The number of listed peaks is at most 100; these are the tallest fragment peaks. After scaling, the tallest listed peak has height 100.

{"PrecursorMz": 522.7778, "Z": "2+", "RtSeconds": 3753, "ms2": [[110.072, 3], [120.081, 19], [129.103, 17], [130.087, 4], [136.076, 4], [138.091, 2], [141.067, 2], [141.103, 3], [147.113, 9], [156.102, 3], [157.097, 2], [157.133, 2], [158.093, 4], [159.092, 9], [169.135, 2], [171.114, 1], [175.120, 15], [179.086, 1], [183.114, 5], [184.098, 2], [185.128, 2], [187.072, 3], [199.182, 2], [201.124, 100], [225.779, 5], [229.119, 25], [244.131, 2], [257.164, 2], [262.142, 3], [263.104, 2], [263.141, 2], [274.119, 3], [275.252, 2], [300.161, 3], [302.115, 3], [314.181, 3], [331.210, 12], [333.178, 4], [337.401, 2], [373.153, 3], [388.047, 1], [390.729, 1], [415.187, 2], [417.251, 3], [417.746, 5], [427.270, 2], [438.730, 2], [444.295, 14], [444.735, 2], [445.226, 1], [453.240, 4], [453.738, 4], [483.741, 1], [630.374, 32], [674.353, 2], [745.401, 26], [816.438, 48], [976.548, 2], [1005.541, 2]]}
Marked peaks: y1 +R 175.120 | y3 +GV 331.210 | y4 +L 444.295 | y5 +W 630.374 | y6 +D 745.401 | y7 +A 816.438 | b2 +DL 229.119 | b4 +AD 415.187 | y1-NH3 158.093 | y2-NH3 257.164 | y3-NH3 314.181 | y4-NH3 427.270 | a2 201.124 | int GV-CO 129.103 | int GV 157.097 | int LA-CO 157.133 | int LG 171.114 | int LA 185.128 | int AD 187.072 | int DW-CO 274.119 | int DW 302.115 | int ADW 373.153 | W immonium 159.092
Shortlist:
- DLADWLGVR - confident
Modified residues: none
Theoretical neutral mass: 1043.5400 Da
Precursor mass error: +1.0 ppm
Share of listed intensity explained: 74%
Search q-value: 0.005
Precursor neutral mass: 1043.541 Da
Residues whose order the peaks leave open: D1-L2, G7-V8

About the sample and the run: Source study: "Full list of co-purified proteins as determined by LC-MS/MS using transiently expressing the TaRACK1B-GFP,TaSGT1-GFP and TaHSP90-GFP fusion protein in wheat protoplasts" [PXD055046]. In terms of species, the sample is from Triticum aestivum. The sample: material: protoplasts; genotype: transient expression of TaSGT1-GFP; treatment: bait TaSGT1-GFP; time: 16 h after transfection; extract: immunoprecipitation eluate. Protease used: trypsin. Peptide fragmentation: HCD.